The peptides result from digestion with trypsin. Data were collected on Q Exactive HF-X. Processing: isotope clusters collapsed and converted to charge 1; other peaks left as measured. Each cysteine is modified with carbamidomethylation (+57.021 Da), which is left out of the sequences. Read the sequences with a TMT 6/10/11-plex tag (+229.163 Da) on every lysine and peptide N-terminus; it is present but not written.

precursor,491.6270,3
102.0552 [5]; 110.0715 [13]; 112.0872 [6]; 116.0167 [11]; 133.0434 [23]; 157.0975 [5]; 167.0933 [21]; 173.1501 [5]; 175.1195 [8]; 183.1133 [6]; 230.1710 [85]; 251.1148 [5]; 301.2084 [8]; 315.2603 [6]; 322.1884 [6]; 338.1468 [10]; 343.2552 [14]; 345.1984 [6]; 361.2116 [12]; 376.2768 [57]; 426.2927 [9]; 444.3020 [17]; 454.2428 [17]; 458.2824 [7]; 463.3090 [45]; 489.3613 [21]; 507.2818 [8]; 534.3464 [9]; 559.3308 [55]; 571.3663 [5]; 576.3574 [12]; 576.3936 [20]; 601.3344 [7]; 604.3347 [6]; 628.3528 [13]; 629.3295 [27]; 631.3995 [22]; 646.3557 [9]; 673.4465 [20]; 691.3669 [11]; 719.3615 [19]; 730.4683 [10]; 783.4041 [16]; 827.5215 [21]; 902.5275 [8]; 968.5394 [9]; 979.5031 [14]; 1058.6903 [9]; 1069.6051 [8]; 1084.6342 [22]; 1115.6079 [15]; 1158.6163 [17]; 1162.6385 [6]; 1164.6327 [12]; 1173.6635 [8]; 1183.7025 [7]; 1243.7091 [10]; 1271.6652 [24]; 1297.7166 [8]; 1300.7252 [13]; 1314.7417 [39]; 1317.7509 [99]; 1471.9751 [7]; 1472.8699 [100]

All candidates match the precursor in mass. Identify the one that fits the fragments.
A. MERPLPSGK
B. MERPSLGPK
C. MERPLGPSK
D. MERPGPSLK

MERPGPSLK, labeled D.

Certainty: near certain
Identified fragments:
- 1472.8699: prec
- 230.1710: intact tag
- 376.2768: y1
- 629.3295: b3-NH3
- 827.5215: y6
- 489.3613: y2
- 673.4465: y4
- 576.3936: y3
- 783.4041: b5-NH3
- 361.2116: b1
- 730.4683: y5
- 646.3557: b3
- 112.0872: imm. R-NH3
- 102.0552: imm. E